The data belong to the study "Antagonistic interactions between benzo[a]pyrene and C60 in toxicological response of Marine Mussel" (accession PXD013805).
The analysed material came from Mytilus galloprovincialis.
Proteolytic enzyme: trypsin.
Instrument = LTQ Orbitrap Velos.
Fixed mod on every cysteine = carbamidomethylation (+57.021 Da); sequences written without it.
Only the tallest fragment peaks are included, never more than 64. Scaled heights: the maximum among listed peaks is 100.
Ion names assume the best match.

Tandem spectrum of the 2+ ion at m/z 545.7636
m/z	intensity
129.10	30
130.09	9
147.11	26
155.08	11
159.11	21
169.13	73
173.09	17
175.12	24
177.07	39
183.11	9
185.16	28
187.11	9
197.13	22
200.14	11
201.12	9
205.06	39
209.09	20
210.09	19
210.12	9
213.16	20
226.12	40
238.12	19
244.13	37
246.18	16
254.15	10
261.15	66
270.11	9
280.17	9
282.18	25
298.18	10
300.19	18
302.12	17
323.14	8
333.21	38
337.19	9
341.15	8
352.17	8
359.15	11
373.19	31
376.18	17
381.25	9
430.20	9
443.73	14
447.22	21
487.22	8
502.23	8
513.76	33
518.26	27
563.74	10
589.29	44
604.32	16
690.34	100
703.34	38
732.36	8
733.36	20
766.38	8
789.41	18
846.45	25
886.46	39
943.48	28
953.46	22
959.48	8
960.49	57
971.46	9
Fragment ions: 129.10 (y1-H2O); 130.09 (y1-NH3); 147.11 (y1); 177.07 (a2); 205.06 (b2); 238.12 (b3-CH4SO); 244.13 (y2-NH3); 254.15 (internal GPV); 261.15 (y2); 280.17 (internal PVT-H2O); 298.18 (internal PVT); 302.12 (b3); 337.19 (b4-CH4SO); 359.15 (y3-NH3); 376.18 (y3); 430.20 (y4-NH3); 443.73 (y9^2); 447.22 (y4); 513.76 (p-CH4SO^2); 518.26 (y5); 589.29 (y6); 690.34 (y7); 766.38 (b9-CH4SO); 789.41 (y8); 886.46 (y9); 943.48 (y10)
Sequence: M[Oxidation]GPVTAAADNK
Match confidence: confident, 99%
Mods: oxidation on M1
Molecular formula: C44H75N13O17S
Calculated mass: 1089.5125 Da
Error: +0.2 ppm
Intensity explained: 48%
Protein's organism: Mytilus galloprovincialis
Neutral mass: 1089.513 Da